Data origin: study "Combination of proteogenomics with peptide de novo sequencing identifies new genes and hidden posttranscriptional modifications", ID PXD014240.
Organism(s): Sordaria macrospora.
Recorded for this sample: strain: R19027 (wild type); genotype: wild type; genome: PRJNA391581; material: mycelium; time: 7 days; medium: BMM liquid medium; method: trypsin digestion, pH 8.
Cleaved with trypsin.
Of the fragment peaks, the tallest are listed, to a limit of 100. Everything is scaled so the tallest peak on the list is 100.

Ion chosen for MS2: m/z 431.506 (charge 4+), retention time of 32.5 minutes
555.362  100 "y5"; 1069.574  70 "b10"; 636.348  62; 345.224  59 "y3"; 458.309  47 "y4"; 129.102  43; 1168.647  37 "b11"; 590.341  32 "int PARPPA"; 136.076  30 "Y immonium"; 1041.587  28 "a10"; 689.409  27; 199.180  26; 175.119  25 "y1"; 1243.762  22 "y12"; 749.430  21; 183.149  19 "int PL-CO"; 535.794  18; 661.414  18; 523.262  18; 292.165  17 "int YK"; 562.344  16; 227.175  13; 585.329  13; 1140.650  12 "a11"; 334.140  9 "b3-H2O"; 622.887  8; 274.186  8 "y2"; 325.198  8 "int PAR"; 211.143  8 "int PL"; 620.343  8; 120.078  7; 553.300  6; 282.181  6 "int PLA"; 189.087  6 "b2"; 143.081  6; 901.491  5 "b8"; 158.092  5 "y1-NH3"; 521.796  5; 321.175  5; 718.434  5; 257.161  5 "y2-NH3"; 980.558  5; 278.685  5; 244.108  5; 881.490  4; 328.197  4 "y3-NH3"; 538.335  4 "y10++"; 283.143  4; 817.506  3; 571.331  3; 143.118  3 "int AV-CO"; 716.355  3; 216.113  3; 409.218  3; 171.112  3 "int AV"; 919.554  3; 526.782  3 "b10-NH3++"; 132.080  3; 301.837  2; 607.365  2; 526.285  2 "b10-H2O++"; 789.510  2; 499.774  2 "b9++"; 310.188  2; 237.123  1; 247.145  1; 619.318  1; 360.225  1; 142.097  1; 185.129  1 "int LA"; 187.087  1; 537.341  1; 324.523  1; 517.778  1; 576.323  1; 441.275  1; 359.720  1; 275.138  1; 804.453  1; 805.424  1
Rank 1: STYKPARPPAVPLAVR
Match confidence: 99%
Also possible: none found
Mods: none
Formula: C79H131N23O20
Calculated monoisotopic mass: 1721.9941 Da
Intensity explained: 60%
Backbone bonds with an ion: 11 of 15
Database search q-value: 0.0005
From protein: Glutaminase GtaA (SMACR_06286, A0A8S8ZZ04)
Residues: 23-38
Protein's organism: Sordaria macrospora
Measured neutral mass: 1721.995 Da